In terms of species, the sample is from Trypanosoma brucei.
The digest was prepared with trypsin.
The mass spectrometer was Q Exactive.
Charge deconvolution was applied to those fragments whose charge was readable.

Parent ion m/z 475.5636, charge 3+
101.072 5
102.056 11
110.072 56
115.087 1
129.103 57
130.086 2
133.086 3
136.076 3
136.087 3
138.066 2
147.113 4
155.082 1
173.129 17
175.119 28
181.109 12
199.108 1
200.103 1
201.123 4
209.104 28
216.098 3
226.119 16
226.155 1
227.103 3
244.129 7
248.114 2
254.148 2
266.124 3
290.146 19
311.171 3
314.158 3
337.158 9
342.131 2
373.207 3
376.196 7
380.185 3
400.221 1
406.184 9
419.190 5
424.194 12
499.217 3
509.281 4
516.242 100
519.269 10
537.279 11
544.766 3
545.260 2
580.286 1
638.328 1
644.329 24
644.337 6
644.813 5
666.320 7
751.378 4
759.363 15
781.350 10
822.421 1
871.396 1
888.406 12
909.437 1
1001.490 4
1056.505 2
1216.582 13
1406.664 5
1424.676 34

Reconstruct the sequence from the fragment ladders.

Charge 3+ and m/z 475.5636 put the neutral mass of the precursor at 1423.669 Da.

y series | from C-terminus | start H2O + H+ (19.018):
y1 175.119: +156.101 = R
y2 290.146: +115.027 = D
y3 419.190: +129.044 = E
y4 516.242: +97.052 = P
y5 644.337: +128.095 = K
y6 759.363: +115.026 = D
y7 888.406: +129.043 = E
y8 1001.490: +113.084 = L/I
y ion 1216.582: +215.092 = a gap that fits N + T, or Q + S (order open)
Delta mass, final y ion to intact peptide (MH+): 208.09 = a gap that fits A + H (order open)

From a start of one proton (1.007), the b ions read from the N-terminal end:
b2 209.104: +208.097 = a gap that fits A + H (order open)
b3 266.124: +57.020 = G
b5 424.194: +158.070 = a gap that fits A + S, or G + T (order open)
b6 537.279: +113.085 = L/I
b7 666.320: +129.041 = E
b8 781.350: +115.030 = D
b9 909.437: +128.087 = K

The steps fix [208.097]G[158.070]LEDKPEDR, where a mass stands for residues that they leave open. I and L are not distinguished.

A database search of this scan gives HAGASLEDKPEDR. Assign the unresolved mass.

208.097: HA, 208.096 by calculation
158.070: AS, 158.069 by calculation
Its calculated mass is 1423.669 Da, and the precursor gives 1423.669.

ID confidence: confident
Ion assignments:
102.056  imm. E
110.072  imm. H
173.129  internal-SL-CO
175.119  y1
181.109  a2
199.108  internal-PE-CO
200.103  internal-AGA
201.123  internal-SL
209.104  b2
216.098  internal-GAS
226.155  internal-KP
227.103  internal-PE
244.129  internal-DK
248.114  b3-H2O
266.124  b3
290.146  y2
314.158  y5-NH3++
342.131  internal-PED
380.185  y6++
406.184  b5-H2O
419.190  y3
424.194  b5
499.217  y4-NH3
509.281  a6
516.242  y4
519.269  b6-H2O
537.279  b6
544.766  y9++
580.286  y10++
638.328  a7
644.337  y5
666.320  b7
759.363  y6
781.350  b8
888.406  y7
909.437  b9
1001.490  y8
1216.582  y11
1424.676  parent